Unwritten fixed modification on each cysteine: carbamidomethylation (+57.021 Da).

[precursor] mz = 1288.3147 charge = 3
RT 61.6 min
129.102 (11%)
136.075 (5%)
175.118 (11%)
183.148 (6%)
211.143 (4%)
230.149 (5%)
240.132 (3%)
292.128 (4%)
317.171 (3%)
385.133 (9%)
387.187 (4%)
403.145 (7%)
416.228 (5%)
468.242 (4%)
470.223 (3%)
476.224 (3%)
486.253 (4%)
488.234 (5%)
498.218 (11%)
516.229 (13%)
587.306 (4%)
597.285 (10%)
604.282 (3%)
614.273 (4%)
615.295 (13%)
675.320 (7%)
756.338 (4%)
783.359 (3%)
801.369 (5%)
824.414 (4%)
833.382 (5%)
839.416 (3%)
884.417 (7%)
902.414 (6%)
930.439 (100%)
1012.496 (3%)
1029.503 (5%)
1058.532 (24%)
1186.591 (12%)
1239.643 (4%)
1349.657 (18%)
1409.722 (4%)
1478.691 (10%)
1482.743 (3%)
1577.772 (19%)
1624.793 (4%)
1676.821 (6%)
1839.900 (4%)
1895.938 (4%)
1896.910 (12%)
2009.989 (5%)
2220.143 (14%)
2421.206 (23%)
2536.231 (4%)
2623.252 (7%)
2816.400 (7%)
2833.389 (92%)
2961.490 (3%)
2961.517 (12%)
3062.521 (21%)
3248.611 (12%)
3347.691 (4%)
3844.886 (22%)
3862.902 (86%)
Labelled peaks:
* 175.118 = y1 +R
* 476.224 = y3 +WD
* 604.282 = y4 +Q
* 675.320 = y5 +A
* 833.382 = y7 +GT
* 930.439 = y8 +P
* 1058.532 = y9 +K
* 1186.591 = y10 +Q
* 1349.657 = y11 +Y
* 1478.691 = y12 +E
* 1577.772 = y13 +V
* 1676.821 = y14 +V
* 1839.900 = y15 +Y
* 1896.910 = y16 +G
* 2009.989 = y17 +L
* 2220.143 = y19 +PI
* 2421.206 = y22 +GGS
* 2536.231 = y23 +D
* 2623.252 = y24 +S
* 2833.389 = y26 +PL
* 2961.517 = y27 +K
* 3062.521 = y28 +T
* 3248.611 = y29 +W
* 1624.793 = y29++
* 3347.691 = y30 +V
* 403.145 = b4
* 516.229 = b5 +L
* 615.295 = b6 +V
* 801.369 = b7 +W
* 902.414 = b8 +T
* 2816.400 = y26-NH3
* 385.133 = b4-H2O
* 498.218 = b5-H2O
* 597.285 = b6-H2O
* 783.359 = b7-H2O
* 884.417 = b8-H2O
* 1012.496 = b9-H2O
* 488.234 = a5
* 3862.902 = parent
* 183.148 = PL-CO internal
* 211.143 = PL internal
* 230.149 = TK internal
* 292.128 = YQ internal
* 387.187 = SADL internal
* 416.228 = WTK internal
* 470.223 = PLSDG internal
* 136.075 = imm Y
ID: ESADLVWTKPLSDGGSPILGYVVEYQKPGTAQWDR (near certain)
Elemental formula: C175H264N44O55
Theoretical neutral mass: 3861.9214 Da
Intensity explained: 88%
Backbone bonds with an ion: 25 of 34
Protein match: Titin (Ttn, A2ASS6)
Order not shown by the fragments: E1-D4, P10-L11, G14-S16, P17-I18, G29-T30, W33-D34

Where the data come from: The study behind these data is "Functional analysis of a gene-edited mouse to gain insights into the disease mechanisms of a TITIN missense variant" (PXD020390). The sample under study is from Mus musculus. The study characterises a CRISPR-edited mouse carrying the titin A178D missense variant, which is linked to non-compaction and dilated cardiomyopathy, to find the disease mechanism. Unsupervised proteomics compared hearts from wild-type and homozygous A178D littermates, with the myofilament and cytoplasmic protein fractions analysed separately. The sample: material: heart. Cleaved with trypsin. Measurements were performed with Q Exactive as the instrument.